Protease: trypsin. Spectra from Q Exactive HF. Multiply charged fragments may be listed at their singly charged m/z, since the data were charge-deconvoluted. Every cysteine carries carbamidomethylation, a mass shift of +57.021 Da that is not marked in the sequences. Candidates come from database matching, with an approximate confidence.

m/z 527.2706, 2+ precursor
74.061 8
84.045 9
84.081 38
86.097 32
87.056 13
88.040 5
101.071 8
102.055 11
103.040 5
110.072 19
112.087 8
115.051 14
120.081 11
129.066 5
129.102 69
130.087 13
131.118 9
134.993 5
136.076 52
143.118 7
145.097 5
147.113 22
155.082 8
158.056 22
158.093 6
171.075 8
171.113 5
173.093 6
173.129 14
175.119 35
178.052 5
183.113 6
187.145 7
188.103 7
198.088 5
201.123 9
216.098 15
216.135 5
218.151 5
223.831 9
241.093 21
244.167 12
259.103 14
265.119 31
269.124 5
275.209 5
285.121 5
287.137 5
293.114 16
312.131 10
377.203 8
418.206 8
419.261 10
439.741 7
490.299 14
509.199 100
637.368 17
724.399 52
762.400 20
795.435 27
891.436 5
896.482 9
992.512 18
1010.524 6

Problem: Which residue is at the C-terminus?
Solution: K, lysine.

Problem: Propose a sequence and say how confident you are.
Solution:
1. [Carbamyl]-NTASFAGSKK (0.90)

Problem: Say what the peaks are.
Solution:
mz,ion
129.10,y1-H2O
724.40,y7
84.08,imm. K-NH3
795.44,y8
147.11,y1
158.06,b1
241.09,b2-H2O
637.37,y6
216.10,int(AGS)
259.10,b2
490.30,y5
87.06,imm. N
130.09,y1-NH3
120.08,imm. F
419.26,y4
312.13,b3-H2O
896.48,y9
74.06,imm. T
439.74,y9-H2O++
198.09,int(AGS-H2O)
275.21,y2

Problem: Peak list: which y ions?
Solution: y1, y2, y4, y5, y6, y7, y8 and y9.